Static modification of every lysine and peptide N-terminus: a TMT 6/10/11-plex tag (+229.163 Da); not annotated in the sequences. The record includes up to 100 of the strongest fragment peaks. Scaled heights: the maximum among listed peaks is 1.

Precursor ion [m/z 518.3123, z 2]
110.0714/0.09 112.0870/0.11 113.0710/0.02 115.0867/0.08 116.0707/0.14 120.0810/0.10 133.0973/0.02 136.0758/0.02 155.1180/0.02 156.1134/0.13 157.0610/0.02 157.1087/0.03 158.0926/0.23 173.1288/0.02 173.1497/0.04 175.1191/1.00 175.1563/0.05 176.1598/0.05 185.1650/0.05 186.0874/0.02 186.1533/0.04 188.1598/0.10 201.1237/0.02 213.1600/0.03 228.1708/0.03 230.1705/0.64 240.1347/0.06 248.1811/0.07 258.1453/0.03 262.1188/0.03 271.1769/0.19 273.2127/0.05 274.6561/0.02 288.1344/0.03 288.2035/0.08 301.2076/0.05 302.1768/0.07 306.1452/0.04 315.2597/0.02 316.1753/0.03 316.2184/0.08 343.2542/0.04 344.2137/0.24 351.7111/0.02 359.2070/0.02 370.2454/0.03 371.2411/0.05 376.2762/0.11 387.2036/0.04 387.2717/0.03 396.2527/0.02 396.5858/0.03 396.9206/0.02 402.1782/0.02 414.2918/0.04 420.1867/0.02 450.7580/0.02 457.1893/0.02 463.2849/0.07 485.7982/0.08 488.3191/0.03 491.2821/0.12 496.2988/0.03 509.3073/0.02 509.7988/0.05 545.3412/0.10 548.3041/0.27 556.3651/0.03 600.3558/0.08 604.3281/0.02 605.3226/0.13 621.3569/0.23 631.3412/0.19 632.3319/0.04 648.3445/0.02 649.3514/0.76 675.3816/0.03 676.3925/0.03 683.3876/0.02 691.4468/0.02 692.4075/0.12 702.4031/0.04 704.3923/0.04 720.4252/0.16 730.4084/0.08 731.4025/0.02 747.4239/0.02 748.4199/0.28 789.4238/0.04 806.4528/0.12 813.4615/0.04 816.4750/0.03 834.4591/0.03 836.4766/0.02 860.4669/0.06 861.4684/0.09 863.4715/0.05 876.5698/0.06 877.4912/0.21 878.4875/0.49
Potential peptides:
1. NFGTVLR (0.99)
Modified residues: only the fixed ones
Molecular formula: C44[13C]4H79N12[15N]O12
Precursor error: +2.4 ppm
Intensity explained: 61%
Protein match: Nucleosome-remodeling factor subunit BPTF (BPTF, Q12830)
Location: 255-261
Species: Homo sapiens
Labelled peaks: 175.1191 y1 +R | 288.2035 y2 +L | 387.2717 y3 +V | 488.3191 y4 +T | 545.3412 y5 +G | 692.4075 y6 +F | 344.2137 b1 +N | 491.2821 b2 +F | 548.3041 b3 +G | 649.3514 b4 +T | 748.4199 b5 +V | 157.1087 y1-H2O | 158.0926 y1-NH3 | 271.1769 y2-NH3 | 370.2454 y3-NH3 | 675.3816 y6-NH3 | 631.3412 b4-H2O | 730.4084 b5-H2O | 316.2184 a1 | 463.2849 a2 | 621.3569 a4 | 720.4252 a5 | 509.3073 prec-H2O++ | 509.7988 prec-NH3++ | 173.1288 TV-CO internal | 185.1650 VL-CO internal | 201.1237 TV internal | 213.1600 VL internal | 240.1347 GTV-H2O internal | 258.1453 GTV internal | 288.1344 FGT-H2O internal | 306.1452 FGT internal | 112.0870 immonium R-NH3 | 120.0810 immonium F | 230.1705 intact tag

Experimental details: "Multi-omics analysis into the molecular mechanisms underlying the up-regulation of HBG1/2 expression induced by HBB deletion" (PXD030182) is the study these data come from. Taxon: Homo sapiens. The peptides result from digestion with trypsin. Spectra were recorded on LTQ Orbitrap using HCD fragmentation.